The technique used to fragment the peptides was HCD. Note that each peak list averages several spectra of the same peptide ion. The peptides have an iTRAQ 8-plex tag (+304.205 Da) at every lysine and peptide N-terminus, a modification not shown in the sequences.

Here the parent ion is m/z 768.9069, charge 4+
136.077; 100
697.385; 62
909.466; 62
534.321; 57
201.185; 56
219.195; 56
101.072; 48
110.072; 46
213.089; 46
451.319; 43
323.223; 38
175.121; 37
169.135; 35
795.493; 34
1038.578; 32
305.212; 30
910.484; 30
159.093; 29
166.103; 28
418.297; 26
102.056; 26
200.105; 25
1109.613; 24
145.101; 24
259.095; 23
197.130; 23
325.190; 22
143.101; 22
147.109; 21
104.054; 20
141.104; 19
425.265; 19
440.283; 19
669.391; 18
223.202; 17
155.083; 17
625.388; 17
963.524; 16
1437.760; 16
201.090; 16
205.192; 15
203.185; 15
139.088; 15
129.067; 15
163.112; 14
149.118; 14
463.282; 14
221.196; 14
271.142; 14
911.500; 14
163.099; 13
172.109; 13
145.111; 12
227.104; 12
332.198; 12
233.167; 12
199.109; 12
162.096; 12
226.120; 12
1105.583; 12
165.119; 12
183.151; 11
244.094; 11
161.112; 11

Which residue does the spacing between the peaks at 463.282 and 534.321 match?
The residue matching the gap of 71.039 is alanine (A), residue mass 71.037.

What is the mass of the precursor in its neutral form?
Taking the proton mass 1.00728 off the m/z and then multiplying by 4 gives 3071.598 Da.

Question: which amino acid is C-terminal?
R (arginine).

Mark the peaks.
Imm-Y (136.077); b4 (697.385); b6 (909.466); b3 (534.321); Imm-Q (101.072); Imm-H (110.072); y1 (175.121); y7 (795.493); y10 (1038.578); intact tag (305.212); b6 13C (910.484); Imm-E (102.056); int. AGA (200.105); y11 (1109.613); int. PVQ (325.190); y3 (425.265); a4 (669.391); y5 (625.388); y9-H2O (963.524); y14 (1437.760); b2 (463.282); int. QAA (271.142); y18-H2O++ (911.500); int. AFI (332.198); b8 (1105.583); int. GAD (244.094)

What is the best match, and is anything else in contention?
GTAYPDPVQAAFIAEQAGADGITVHLR
Assignment confidence: 99%

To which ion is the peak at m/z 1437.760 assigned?
The peak at m/z 1437.760 is the ion y14, which here means the last 14 residues (AEQAGADGITVHLR), charge 1+.

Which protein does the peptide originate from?
Pyridoxine 5'-phosphate synthase (pdxJ, P0A794), residues 21 to 47.

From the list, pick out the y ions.
y1, y3, y5, y7, y10, y11 and y14.

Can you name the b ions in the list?
b2, b3, b4, b6 and b8.